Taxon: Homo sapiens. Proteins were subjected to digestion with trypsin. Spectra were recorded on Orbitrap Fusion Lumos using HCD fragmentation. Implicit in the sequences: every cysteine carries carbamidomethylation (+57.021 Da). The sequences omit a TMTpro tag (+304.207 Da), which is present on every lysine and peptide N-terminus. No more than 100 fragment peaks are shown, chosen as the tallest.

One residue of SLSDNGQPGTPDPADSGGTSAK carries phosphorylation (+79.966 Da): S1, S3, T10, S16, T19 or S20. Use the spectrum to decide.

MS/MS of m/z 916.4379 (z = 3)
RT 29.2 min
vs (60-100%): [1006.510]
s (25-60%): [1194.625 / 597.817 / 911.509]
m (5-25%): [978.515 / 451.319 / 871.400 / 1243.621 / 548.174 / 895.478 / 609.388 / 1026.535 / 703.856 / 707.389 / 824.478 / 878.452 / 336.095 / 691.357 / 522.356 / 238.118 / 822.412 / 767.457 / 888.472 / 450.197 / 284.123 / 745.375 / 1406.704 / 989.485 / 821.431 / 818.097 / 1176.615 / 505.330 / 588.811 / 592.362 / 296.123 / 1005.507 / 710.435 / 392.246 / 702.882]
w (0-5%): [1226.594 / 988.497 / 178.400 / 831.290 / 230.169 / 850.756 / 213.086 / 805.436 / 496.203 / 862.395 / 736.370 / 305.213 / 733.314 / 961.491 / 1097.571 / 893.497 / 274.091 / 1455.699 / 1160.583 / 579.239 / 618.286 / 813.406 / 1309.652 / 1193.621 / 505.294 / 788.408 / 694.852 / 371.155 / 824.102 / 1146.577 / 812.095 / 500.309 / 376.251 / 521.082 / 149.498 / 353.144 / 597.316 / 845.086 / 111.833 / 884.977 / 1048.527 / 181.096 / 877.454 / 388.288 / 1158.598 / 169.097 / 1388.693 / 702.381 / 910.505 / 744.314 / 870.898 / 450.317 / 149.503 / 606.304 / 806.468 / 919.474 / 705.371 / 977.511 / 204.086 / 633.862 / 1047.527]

Site = T10; peptide = SLSDNGQPGT(+79.97)PDPADSGGTSAK. y10++ at 597.817, y7 at 911.509 and y10 at 1194.625 can be explained by T10 but not by S16. With the modification on T10 there is a fit to b4 at 707.389, y15++ at 871.400 and b7 at 1006.510; with it on S3 there is not. It is T10, and not S1, that fits b4 at 707.389, y15++ at 871.400 and b7 at 1006.510.

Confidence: 0.99
Peak identities:
* 169.097 = int(PA)
* 213.086 = int(PD)
* 284.123 = int(DPA)
* 305.213 = cleaved tag
* 336.095 = int(PGT(+79.97))
* 371.155 = int(PADS)
* 392.246 = b1
* 451.319 = y1
* 496.203 = int(PDPAD)
* 505.330 = b2
* 522.356 = y2
* 548.174 = int(PGT(+79.97)PD)
* 588.811 = y10-H2O++
* 592.362 = b3
* 597.817 = y10++
* 609.388 = y3
* 694.852 = y12-H2O++
* 703.856 = y12++
* 707.389 = b4
* 710.435 = y4
* 745.375 = y13-H3PO4++
* 767.457 = y5
* 806.468 = y6-H2O
* 821.431 = b5
* 822.412 = y15-H3PO4++
* 824.478 = y6
* 862.395 = y15-H2O++
* 871.400 = y15++
* 878.452 = b6
* 893.497 = y7-H2O
* 911.509 = y7
* 978.515 = a7
* 988.497 = b7-H2O
* 989.485 = b7-NH3
* 1006.510 = b7
* 1026.535 = y8
* 1097.571 = y9
* 1160.583 = b9
* 1176.615 = y10-H2O
* 1194.625 = y10
* 1243.621 = b10-H3PO4
* 1309.652 = y11
* 1388.693 = y12-H2O
* 1406.704 = y12
* 1455.699 = b12-H3PO4